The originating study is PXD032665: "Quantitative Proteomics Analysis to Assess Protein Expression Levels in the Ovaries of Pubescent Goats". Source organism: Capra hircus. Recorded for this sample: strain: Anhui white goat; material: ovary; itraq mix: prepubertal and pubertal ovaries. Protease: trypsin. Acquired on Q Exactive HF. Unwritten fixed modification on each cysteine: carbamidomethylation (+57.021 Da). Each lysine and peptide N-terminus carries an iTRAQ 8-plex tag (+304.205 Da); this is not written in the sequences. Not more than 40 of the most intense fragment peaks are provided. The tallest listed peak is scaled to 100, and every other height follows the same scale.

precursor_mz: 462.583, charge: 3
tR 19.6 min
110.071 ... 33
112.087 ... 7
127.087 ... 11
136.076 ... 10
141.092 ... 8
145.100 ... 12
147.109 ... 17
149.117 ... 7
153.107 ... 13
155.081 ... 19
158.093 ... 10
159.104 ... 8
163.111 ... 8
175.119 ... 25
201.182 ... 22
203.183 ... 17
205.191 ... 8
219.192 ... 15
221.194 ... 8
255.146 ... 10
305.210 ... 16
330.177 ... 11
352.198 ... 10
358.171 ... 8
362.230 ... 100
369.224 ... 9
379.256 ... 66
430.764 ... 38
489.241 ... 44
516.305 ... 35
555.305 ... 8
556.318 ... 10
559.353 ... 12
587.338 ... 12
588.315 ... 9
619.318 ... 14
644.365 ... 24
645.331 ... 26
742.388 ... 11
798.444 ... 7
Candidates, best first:
  GPGAGPGVGGP[Oxidation]SR [fair, 75%]
Marked peaks:
362.230 → b1
489.241 → y5
516.305 → b3
645.331 → y7
175.119 → y1
644.365 → b5
155.081 → int PG
305.210 → intact tag
559.353 → a4
587.338 → b4
127.087 → int PG-CO
742.388 → y8
158.093 → y1-NH3
588.315 → y6
358.171 → y3-NH3
798.444 → b7
112.087 → imm. R-NH3